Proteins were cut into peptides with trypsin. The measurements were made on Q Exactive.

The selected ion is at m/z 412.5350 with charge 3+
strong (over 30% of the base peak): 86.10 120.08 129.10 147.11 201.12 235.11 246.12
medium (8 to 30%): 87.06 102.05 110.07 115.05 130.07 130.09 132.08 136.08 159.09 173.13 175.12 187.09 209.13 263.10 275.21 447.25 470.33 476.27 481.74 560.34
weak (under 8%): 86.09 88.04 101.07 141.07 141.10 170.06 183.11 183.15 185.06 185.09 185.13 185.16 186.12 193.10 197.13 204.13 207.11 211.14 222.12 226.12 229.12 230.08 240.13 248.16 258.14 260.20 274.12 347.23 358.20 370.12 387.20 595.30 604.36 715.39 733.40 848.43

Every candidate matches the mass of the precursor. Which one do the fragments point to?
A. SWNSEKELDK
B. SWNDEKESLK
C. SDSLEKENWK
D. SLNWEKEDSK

Pick B, SWNDEKESLK.

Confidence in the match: 99%
Identified fragments: immonium L/I (86.10), y_1-H2O (129.10), y_1 (147.11), a_2 (246.12), y_1-NH3 (130.09), immonium W (159.09), immonium N (87.06), immonium E (102.05), y_4 (476.27), y_8++ (481.74), immonium D (88.04), b_2 (274.12), y_6 (733.40), y_7 (848.43), y_2 (260.20), y_3 (347.23), y_5 (604.36), y_6-H2O (715.39), y_6-H2O++ (358.20)